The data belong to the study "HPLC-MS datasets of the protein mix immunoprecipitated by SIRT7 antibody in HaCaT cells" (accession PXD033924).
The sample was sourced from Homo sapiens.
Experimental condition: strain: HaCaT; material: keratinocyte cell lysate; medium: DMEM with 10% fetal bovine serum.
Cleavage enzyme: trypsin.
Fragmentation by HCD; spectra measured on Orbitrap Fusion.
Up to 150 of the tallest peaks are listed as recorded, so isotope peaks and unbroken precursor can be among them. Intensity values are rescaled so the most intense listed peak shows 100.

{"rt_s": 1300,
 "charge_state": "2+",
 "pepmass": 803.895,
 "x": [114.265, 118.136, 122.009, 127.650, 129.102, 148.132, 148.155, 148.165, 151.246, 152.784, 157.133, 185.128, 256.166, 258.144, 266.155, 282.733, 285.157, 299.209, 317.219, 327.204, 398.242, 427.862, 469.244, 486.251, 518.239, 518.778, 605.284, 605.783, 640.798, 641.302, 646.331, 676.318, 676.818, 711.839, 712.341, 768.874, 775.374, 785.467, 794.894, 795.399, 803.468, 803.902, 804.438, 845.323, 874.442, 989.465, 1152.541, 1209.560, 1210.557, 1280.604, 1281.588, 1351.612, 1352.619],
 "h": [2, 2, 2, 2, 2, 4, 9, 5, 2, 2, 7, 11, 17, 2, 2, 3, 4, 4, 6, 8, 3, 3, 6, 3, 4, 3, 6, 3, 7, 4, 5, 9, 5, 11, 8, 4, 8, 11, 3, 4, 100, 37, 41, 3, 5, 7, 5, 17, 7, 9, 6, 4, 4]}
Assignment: ALAAAGYDVEKNNS[+27.9949]R - probable, 85%
Mods: formylation on S14
Chemical formula: C67H107N21O25
Monoisotopic mass: 1605.7747 Da
Backbone bonds with an ion: 10 of 14
Order not shown by the fragments: A1-L2, N12-R15
Peaks accounted for: a2 157.13, b2 185.13, b3 256.17, a4 299.21, b4 327.20, b5 398.24, y4 518.24, y10++ 605.28, y10++ isotope 605.78, y11++ 640.80, y11++ isotope 641.30, y5 646.33, y12++ 676.32, y12++ isotope 676.82, y13++ 711.84, y13++ isotope 712.34, y6 775.37, p-H2O++ 794.89, p-NH3++ 795.40, p++ 803.90, y7 874.44, y8 989.47, y9 1152.54, y10 1209.56, y10 isotope 1210.56, y11 1280.60, y12 1351.61, y12 isotope 1352.62